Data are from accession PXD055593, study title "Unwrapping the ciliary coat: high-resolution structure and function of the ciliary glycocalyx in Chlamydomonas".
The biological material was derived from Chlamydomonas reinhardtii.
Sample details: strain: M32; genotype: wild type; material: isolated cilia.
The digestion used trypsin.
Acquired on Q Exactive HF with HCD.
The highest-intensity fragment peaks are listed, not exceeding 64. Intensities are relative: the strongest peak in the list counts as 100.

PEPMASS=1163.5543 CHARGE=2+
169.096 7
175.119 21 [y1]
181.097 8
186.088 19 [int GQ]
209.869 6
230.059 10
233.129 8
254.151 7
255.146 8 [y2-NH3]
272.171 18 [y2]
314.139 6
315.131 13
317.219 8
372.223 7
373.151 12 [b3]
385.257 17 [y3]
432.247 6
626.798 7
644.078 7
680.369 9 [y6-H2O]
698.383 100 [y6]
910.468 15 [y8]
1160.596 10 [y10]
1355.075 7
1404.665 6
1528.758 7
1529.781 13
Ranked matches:
  EGWFAGQQFDHLPDPSELPR	90%
Molecular formula: C106H148N28O32
Monoisotopic mass: 2325.0814 Da
Error: +5.4 ppm
Explained intensity: 63%
Cleavages seen: 7 of 19
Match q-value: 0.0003
Observed mass: 2325.094 Da
Termini: one end was not made by the enzyme
Order taken from the database: E1-W3, F4-D10, H11-L12, P13-D14, P15-E17